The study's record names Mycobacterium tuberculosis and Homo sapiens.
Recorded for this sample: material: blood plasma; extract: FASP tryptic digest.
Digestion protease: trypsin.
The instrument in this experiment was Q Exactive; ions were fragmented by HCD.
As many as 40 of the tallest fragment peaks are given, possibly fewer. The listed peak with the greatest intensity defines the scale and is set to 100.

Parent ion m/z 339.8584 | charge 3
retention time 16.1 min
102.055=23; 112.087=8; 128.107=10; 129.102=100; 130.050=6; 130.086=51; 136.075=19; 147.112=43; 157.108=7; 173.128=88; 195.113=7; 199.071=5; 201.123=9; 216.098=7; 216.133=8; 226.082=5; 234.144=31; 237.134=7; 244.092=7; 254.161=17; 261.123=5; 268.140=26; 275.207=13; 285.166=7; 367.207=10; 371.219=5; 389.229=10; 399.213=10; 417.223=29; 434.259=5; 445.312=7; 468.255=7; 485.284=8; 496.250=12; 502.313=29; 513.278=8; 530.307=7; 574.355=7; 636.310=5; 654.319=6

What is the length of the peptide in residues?
Length: 9 residues.

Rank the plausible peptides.
QRVEASISK 0.90

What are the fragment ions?
imm. E at 102.055, imm. R-NH3 at 112.087, y1-H2O at 129.102, y1-NH3 at 130.086, y1 at 147.112, y2-H2O at 216.133, y2 at 234.144, b2-NH3 at 268.140, b2 at 285.166, y7++ at 367.207, y4 at 434.259, a4 at 485.284, b4-NH3 at 496.250, b4 at 513.278, b6-NH3 at 654.319

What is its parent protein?
Complement C4-A (C4A, P0C0L4, Homo sapiens), residues 1166 to 1174; the same sequence is also encoded elsewhere (other genes: 1).